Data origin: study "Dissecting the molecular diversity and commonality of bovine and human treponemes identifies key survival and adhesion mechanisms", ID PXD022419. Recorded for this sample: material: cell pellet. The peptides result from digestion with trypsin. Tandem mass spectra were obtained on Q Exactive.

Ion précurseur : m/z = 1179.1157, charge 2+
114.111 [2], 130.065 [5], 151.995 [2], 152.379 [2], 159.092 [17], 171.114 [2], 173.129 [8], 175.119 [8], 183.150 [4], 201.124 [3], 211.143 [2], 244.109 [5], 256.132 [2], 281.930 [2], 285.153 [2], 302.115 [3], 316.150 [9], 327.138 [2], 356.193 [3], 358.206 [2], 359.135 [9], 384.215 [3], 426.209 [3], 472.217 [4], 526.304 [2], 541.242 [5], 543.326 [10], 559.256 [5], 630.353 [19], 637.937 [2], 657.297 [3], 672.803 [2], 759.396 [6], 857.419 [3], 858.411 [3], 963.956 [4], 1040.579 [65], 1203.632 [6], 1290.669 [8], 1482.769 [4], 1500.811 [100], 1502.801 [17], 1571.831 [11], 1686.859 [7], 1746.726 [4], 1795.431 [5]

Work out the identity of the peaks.
175.119 [y1]; 543.326 [y5]; 630.353 [y6]; 759.396 [y7]; 1040.579 [y10]; 1203.632 [y11]; 1290.669 [y12]; 1500.811 [y14]; 1571.831 [y15]; 201.124 [b2]; 316.150 [b3]; 559.256 [b5]; 857.419 [b8]; 358.206 [y3-17]; 526.304 [y5-17]; 1482.769 [y14-18]; 541.242 [b5-18]; 173.129 [a2]; 171.114 [int(GL)]; 183.150 [int(PI-28)]; 211.143 [int(PI)]; 244.109 [int(WG)]; 256.132 [int(SPA)]; 302.115 [int(DW)]; 356.193 [int(GLNA)]; 359.135 [int(DWG)]; 472.217 [int(IDWG)]; 159.092 [Imm-W]

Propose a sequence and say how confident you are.
SIDWGLNAPISYPAIESPASLR - 99%

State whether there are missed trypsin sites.
None.